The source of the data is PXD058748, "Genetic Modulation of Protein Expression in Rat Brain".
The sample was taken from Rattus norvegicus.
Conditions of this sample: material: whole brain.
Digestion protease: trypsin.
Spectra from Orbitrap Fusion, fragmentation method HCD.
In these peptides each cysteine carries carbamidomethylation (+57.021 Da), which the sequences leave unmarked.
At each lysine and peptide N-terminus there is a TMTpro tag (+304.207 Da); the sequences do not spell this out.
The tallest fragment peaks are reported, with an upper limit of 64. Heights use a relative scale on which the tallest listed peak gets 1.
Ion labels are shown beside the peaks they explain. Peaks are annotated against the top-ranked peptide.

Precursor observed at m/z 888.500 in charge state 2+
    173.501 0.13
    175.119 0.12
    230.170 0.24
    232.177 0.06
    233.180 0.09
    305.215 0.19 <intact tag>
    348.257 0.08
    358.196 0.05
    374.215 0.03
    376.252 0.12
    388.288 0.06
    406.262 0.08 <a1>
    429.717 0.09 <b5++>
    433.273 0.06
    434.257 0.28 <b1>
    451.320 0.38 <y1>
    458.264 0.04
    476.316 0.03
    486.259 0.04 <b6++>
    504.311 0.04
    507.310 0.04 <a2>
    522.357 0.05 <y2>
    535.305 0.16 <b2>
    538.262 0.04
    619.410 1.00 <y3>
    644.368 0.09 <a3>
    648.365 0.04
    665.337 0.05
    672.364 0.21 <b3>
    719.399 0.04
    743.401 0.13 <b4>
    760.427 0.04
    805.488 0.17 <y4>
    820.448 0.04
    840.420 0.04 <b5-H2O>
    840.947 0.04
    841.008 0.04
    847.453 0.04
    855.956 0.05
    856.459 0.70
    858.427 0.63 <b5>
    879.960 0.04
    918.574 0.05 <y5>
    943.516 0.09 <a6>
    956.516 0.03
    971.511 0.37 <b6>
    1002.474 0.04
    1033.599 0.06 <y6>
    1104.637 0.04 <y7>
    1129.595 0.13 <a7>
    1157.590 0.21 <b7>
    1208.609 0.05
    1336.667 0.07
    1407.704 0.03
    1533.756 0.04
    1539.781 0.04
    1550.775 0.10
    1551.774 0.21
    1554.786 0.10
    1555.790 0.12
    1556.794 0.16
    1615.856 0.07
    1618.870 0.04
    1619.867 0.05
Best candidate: ETHADLWPAK
Estimated probability: 0.99
Next best: none
Mods: only the fixed ones; Calculated monoisotopic mass: 1774.9863 Da; Backbone bonds with an ion: 9 of 9
Likely interfering peptide: AGAGSATLSM[+15.9949]AYAGAR (2+, m/z 887.96): 175.119 is y1, 374.215 is y4, 433.273 is b2, 504.311 is b3, 648.365 is b5, 719.399 is b6, 820.448 is b7